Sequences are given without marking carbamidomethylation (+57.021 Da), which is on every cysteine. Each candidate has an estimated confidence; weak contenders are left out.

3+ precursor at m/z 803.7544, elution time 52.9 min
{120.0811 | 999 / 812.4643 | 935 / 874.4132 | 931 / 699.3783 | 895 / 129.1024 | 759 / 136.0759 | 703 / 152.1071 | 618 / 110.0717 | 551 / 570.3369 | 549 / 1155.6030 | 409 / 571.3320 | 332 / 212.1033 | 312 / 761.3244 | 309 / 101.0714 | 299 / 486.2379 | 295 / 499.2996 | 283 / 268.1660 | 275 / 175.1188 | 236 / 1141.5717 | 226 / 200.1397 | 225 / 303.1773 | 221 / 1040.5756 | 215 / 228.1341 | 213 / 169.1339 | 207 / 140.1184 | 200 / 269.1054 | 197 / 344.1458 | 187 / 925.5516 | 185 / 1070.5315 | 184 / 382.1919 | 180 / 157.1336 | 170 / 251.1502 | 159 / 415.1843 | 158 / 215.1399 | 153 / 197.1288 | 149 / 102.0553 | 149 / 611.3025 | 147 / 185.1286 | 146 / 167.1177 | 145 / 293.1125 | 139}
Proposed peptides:
1) MHITYDLPVAIDDIIEAK(+68.03)QR (99%)
Chemical formula: C108H173N27O33S | Calculated monoisotopic mass: 2408.2410 Da | Mass error: +0.2 ppm | Explained intensity: 71% | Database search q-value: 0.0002 | Protein match: L-threonine dehydratase catabolic TdcB (tdcB, P0AGF8) | Taxon: Escherichia coli | Precursor neutral mass: 2408.241 Da | Stretches of unproven order: M1-H2, T4-D6
Fragment assignments:
175.1188 y(1)
303.1773 y(2)
499.2996 y(3)
570.3369 y(4)
699.3783 y(5)
812.4643 y(6)
925.5516 y(7)
1040.5756 y(8)
1155.6030 y(9)
269.1054 b(2)
382.1919 b(3)
761.3244 b(6)
874.4132 b(7)
486.2379 b(8)++
1070.5315 b(9)
1141.5717 b(10)
157.1336 int. AI-CO
169.1339 int. PV-CO
185.1286 int. AI
197.1288 int. PV
215.1399 int. IT
251.1502 int. HI
268.1660 int. AK(+68.03)
344.1458 int. IDD
415.1843 int. AIDD
611.3025 int. PVAIDD
101.0714 Q immonium
102.0553 E immonium
110.0717 H immonium
136.0759 Y immonium

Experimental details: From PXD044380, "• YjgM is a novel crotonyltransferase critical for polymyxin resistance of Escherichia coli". Material from Escherichia coli was analysed. Sample conditions: material: whole-cell protein; genotype: wild type; extract: crotonyl-lysine peptide enrichment. The peptides come from proteins digested with trypsin. Mass spectrometer Q Exactive, fragmentation HCD.